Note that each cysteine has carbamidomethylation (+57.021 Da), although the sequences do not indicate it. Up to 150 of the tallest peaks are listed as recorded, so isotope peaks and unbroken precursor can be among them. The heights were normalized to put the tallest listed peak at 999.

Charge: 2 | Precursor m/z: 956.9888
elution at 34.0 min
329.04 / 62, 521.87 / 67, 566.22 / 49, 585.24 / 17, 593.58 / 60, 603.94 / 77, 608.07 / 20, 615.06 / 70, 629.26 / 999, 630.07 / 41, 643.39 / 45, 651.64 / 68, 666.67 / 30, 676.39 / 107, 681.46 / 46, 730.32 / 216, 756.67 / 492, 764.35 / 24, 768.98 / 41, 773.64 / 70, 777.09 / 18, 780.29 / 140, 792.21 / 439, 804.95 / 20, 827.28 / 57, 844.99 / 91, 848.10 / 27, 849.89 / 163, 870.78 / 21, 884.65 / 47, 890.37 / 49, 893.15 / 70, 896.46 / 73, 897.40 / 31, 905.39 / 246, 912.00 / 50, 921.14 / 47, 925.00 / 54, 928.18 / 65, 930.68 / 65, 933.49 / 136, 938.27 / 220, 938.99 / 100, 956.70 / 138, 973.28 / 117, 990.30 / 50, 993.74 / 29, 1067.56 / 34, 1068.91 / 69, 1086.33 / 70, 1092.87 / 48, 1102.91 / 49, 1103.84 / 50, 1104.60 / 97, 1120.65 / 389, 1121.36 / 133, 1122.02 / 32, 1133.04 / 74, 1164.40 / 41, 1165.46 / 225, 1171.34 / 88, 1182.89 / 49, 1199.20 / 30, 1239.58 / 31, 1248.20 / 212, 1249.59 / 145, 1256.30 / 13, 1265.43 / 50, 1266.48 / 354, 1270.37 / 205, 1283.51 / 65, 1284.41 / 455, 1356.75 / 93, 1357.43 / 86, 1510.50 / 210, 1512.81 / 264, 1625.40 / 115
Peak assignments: y6 at 629.26; y7 +Y at 792.21; y8 +I at 905.39; y11 +SDY at 1270.37; y12 +S at 1357.43; y15 2+ +NNL at 849.89; b7 at 730.32; b8 +D at 844.99; b10 +YI at 1121.36; b11 +Y at 1284.41; y10-H2O at 1165.46; b8-H2O at 827.28; b9-H2O at 990.30; b11-H2O at 1266.48; a6 at 615.06; y6 M+1 at 630.07
Match: TLNNLSSDYIYPGQSLK [99%]
Modifications: none
Chemical formula: C85H133N21O29
Precursor mass error: +2.7 ppm
Bonds covered: 8 of 16
Protein: Peptidoglycan hydrolase (C8U37_109147, A0A2T5IKN3)
Observed mass: 1911.963 Da
Order not fixed by the main ion series: T1-L2, N3-L5, P12-K17

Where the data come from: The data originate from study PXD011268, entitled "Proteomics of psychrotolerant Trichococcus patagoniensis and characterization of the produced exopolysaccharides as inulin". Organism of origin: Trichococcus patagoniensis. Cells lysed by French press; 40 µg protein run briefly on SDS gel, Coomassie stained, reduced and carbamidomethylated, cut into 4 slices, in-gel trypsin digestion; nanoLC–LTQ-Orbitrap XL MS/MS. Conditions of this sample: strain: DSM 18806T; material: cells; treatment: growth at 30 °C; extract: French press lysate, in-gel tryptic digest; fraction: gel slice d. The digest was prepared with trypsin. Fragmentation | CID. Expect fragment mass errors of up to 0.5 m/z.